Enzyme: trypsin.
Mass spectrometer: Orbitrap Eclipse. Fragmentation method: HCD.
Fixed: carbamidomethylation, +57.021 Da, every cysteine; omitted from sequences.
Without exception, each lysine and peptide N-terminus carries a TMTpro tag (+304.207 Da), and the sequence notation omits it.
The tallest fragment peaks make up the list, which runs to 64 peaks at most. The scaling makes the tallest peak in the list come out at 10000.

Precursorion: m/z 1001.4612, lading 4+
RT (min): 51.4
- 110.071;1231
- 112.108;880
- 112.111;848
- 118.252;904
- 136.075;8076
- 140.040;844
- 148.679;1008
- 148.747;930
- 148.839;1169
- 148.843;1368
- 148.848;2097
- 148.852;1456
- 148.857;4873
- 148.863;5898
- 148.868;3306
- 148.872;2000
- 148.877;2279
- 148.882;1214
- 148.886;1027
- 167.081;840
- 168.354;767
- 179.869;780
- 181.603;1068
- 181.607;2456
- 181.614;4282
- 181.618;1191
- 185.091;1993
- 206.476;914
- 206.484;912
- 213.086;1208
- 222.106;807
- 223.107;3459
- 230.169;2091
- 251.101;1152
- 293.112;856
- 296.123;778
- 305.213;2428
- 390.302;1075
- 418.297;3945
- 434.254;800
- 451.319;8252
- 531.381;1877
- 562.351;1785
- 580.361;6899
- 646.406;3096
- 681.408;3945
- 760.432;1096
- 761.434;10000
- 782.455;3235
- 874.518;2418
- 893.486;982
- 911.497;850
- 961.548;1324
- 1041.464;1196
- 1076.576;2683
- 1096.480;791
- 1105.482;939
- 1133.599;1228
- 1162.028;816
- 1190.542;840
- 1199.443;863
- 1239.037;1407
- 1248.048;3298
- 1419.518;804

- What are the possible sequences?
  LLDDISN[Deamidated]GYDDSEDGGHTLGDPSYSYETTEK (confidence 99%)

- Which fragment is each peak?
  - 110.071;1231 [imm H]
- 112.108;880 [none]
- 112.111;848 [none]
- 118.252;904 [none]
- 136.075;8076 [imm Y]
- 140.040;844 [none]
- 148.679;1008 [none]
- 148.747;930 [none]
- 148.839;1169 [none]
- 148.843;1368 [none]
- 148.848;2097 [none]
- 148.852;1456 [none]
- 148.857;4873 [none]
- 148.863;5898 [none]
- 148.868;3306 [none]
- 148.872;2000 [none]
- 148.877;2279 [none]
- 148.882;1214 [none]
- 148.886;1027 [none]
- 167.081;840 [internal PS-H2O]
- 168.354;767 [none]
- 179.869;780 [none]
- 181.603;1068 [none]
- 181.607;2456 [none]
- 181.614;4282 [none]
- 181.618;1191 [none]
- 185.091;1993 [internal PS]
- 206.476;914 [none]
- 206.484;912 [none]
- 213.086;1208 [internal DP]
- 222.106;807 [none]
- 223.107;3459 [internal SY-CO]
- 230.169;2091 [none]
- 251.101;1152 [internal SY]
- 293.112;856 [internal YE]
- 296.123;778 [none]
- 305.213;2428 [cleaved tag]
- 390.302;1075 [a1]
- 418.297;3945 [b1]
- 434.254;800 [none]
- 451.319;8252 [y1]
- 531.381;1877 [b2]
- 562.351;1785 [y2-H2O]
- 580.361;6899 [y2]
- 646.406;3096 [b3]
- 681.408;3945 [y3]
- 760.432;1096 [none]
- 761.434;10000 [b4]
- 782.455;3235 [y4]
- 874.518;2418 [b5]
- 893.486;982 [y5-H2O]
- 911.497;850 [y5]
- 961.548;1324 [b6]
- 1041.464;1196 [none]
- 1076.576;2683 [b7]
- 1096.480;791 [b18-H2O++]
- 1105.482;939 [b18++]
- 1133.599;1228 [b8]
- 1162.028;816 [b19++]
- 1190.542;840 [b20++]
- 1199.443;863 [none]
- 1239.037;1407 [b21-H2O++]
- 1248.048;3298 [b21++]
- 1419.518;804 [none]

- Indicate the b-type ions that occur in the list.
  b1, b2, b3, b4, b5, b6, b7, b8, b18, b19, b20 and b21.

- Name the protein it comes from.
  Microtubule-associated protein 1B (MAP1B, P46821), residues 1983 to 2013.